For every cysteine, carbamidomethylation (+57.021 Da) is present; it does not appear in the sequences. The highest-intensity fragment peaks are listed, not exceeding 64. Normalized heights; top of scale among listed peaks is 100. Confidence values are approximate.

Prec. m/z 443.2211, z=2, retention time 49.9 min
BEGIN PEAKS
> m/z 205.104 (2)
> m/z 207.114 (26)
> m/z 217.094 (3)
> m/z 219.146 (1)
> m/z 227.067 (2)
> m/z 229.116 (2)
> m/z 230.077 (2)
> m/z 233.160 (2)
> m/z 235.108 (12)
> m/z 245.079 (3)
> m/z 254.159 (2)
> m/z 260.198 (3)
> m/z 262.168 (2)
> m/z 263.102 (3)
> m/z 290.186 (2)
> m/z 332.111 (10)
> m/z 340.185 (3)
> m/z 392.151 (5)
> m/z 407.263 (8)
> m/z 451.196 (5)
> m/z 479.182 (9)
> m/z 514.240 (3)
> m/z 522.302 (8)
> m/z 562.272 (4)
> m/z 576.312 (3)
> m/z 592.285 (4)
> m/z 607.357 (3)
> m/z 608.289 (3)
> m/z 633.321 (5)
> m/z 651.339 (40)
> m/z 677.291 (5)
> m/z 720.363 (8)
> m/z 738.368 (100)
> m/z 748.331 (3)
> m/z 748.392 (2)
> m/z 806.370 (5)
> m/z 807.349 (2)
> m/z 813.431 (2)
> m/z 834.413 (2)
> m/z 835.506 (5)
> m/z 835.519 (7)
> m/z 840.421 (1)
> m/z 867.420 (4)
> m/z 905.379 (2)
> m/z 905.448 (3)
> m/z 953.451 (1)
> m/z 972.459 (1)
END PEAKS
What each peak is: [(260.198, "y2"), (407.263, "y3"), (522.302, "y4"), (651.339, "y5"), (738.368, "y6"), (235.108, "b2"), (479.182, "b4"), (633.321, "y5-H2O"), (720.363, "y6-H2O"), (217.094, "b2-H2O"), (207.114, "a2"), (227.067, "internal ED-H2O"), (245.079, "internal ED"), (263.102, "internal DF"), (332.111, "internal SED")]
Candidate: FSEDFLK - almost certain
Calculated mass: 884.4280 Da | Error: -0.4 ppm | Explained intensity: 72% | Bonds covered: 5 of 6 | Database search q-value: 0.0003 | Observed mass: 884.428 Da | Order taken from the database: L6-K7

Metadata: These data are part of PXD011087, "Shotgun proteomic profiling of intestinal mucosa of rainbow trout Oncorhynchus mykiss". The sample is from Oncorhynchus mykiss. Experimental condition: material: posterior intestinal mucosa; treatment: Yersinia ruckeri biotype 2 (A7959-11) bath exposure; time: 3 days post exposure; extract: FASP tryptic digest. The proteins underwent trypsin digestion. MS used: TripleTOF 5600.